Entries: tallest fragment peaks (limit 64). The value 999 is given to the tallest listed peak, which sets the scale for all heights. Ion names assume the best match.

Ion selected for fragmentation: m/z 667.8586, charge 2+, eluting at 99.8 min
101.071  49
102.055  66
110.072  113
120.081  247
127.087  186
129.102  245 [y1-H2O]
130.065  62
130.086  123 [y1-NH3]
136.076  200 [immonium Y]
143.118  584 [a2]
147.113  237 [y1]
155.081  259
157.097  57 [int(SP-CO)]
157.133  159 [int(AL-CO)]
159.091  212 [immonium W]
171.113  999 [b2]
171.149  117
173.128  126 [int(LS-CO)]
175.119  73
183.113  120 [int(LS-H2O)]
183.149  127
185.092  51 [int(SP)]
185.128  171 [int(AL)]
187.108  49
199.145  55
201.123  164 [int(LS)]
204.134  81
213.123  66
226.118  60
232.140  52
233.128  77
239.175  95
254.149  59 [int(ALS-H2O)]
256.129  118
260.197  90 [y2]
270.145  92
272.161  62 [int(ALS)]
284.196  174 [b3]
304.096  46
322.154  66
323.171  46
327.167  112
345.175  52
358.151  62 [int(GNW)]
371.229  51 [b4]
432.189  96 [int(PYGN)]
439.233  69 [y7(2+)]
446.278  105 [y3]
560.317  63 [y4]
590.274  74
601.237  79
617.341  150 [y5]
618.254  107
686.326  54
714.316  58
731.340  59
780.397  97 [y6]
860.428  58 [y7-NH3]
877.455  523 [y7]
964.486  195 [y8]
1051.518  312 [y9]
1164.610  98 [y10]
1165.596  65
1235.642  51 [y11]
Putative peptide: VALSSPYGNWIK
Confidence in the match: almost certain
Molecular formula: C63H95N15O17; Calculated monoisotopic mass: 1333.7030 Da; Error: -0.3 ppm; Backbone bonds with an ion: 11 of 11; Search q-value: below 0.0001; Measured neutral mass: 1333.703 Da; Residues the ladder does not order: none

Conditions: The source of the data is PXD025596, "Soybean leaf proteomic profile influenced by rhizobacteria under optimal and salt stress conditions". In terms of species, the sample is from Glycine max. The sample: material: leaf; setting: growth chamber, vermiculite; time: 28 days after planting. The proteins had been digested by trypsin. Instrument: Q Exactive HF.